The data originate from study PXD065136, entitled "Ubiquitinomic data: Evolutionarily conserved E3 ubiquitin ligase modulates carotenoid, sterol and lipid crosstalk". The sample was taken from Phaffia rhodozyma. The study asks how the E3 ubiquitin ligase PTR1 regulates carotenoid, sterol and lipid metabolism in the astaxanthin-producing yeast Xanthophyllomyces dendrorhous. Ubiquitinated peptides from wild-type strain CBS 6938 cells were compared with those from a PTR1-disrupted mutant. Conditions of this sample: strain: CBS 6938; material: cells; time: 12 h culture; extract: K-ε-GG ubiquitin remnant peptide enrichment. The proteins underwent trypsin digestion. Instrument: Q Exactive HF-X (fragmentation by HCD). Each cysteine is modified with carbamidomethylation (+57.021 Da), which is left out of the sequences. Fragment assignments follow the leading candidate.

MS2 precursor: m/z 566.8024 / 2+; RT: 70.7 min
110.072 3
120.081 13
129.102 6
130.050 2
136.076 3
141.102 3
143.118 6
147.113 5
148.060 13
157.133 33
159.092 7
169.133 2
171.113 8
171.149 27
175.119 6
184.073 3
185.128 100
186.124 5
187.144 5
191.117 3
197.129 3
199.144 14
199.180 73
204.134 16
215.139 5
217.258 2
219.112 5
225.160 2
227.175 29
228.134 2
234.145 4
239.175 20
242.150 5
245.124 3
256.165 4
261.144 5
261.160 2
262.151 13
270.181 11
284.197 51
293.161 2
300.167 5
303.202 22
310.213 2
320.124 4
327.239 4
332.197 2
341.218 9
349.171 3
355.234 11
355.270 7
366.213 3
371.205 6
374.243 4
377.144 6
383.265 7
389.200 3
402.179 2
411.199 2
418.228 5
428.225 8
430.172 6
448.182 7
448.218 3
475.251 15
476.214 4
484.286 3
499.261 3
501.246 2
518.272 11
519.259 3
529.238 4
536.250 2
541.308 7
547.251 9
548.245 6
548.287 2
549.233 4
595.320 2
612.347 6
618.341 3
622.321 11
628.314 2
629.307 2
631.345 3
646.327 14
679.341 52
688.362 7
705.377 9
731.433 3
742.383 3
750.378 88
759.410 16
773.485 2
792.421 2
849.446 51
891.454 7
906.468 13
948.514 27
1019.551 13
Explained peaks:
- 147.113: y1 +K
- 234.145: y2 +S
- 349.171: y3 +D
- 618.341: y6 +VAV
- 705.377: y7 +S
- 891.454: y8 +W
- 242.150: b3 +GAI
- 428.225: b4 +W
- 129.102: y1-H2O
- 159.092: immonium W
Possible peptides:
#1 GAIWSVAVDSK - highly likely
PTMs: none
Theoretical neutral mass: 1131.5924 Da
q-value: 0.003
From protein: Eukaryotic translation initiation factor 3 subunit I (TIF34, A0A0F7SN73)
Position in protein: 53-63
Residues whose order the peaks leave open: G1-I3, V6-V8